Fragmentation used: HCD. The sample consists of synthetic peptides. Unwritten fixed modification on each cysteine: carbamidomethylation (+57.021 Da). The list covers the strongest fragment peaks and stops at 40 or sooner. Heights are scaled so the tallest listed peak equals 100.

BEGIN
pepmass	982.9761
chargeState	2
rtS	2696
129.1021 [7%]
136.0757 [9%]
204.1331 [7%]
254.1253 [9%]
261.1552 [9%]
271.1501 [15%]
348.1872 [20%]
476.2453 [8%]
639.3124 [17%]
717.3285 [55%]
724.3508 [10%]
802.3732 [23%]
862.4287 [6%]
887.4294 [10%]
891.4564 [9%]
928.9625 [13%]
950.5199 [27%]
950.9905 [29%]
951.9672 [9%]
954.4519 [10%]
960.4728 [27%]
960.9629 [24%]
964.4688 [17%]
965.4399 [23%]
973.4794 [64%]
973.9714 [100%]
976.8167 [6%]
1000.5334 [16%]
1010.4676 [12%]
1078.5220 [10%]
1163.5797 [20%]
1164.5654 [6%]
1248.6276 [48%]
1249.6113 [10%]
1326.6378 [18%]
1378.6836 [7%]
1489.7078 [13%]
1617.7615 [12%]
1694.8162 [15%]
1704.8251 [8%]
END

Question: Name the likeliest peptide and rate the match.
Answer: NRPSFDGILYYYQSGGK
Confidence: 0.99

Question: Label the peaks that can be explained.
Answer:
973.9714	parent-H2O++
717.3285	b6
1248.6276	y11
965.4399	y8
802.3732	y7
348.1872	y4
1163.5797	b10
1326.6378	b11
639.3124	y6
1000.5334	b9
271.1501	b2
1694.8162	y15
1489.7078	b12
1617.7615	b13
887.4294	b8
1078.5220	y9
261.1552	y3
136.0757	imm(Y)
254.1253	b2-NH3
476.2453	y5
1704.8251	b14
204.1331	y2
129.1021	y1-H2O

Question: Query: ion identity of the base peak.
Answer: At m/z 973.9714: parent-H2O++, corresponding to the whole peptide after loss of water.

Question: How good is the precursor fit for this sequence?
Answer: The theoretical value, m/z 982.9787, yields a relative error of -2.6 ppm.